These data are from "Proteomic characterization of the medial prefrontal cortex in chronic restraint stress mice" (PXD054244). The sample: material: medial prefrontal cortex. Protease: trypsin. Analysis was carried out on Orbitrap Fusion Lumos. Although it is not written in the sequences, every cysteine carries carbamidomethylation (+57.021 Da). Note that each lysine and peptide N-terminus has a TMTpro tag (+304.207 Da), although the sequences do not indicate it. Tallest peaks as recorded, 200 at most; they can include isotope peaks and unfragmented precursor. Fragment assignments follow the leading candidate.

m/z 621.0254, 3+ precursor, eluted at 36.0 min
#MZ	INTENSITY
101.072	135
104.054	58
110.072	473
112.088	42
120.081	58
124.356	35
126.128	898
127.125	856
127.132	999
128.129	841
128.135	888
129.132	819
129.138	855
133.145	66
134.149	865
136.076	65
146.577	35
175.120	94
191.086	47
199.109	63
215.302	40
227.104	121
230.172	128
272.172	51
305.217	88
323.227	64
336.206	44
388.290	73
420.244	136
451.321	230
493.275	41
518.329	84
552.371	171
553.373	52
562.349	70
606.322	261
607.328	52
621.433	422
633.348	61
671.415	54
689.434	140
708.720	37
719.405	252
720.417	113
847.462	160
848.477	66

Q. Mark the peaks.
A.
451.321 y1 +K
552.371 y2 +T
689.434 y3 +H
420.244 b1 +D
606.322 b2 +W
719.405 b3 +L
847.462 b4 +Q
671.415 y3-18
336.206 y3-18^2
199.109 internal PE-28
227.104 internal PE
101.072 immonium Q
110.072 immonium H
305.217 tag ion
126.128 reporter
127.125 reporter
127.132 reporter
128.129 reporter
128.135 reporter
129.132 reporter
129.138 reporter
133.145 reporter
134.149 reporter
553.373 y2+i
607.328 b2+i

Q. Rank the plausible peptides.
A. DWLQPEVHTK
Certainty: secure, 99%
Not ruled out: none found

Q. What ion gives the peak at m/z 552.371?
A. The ion y2 gives the peak at m/z 552.371; it corresponds to the last 2 residues (TK), charge 1+.

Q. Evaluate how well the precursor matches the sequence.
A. Since the calculated m/z is 621.0203, the error works out to +8.2 ppm.

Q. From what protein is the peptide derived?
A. Zinc finger protein 444 (Zfp444, Q3TDV8), residues 52 to 61.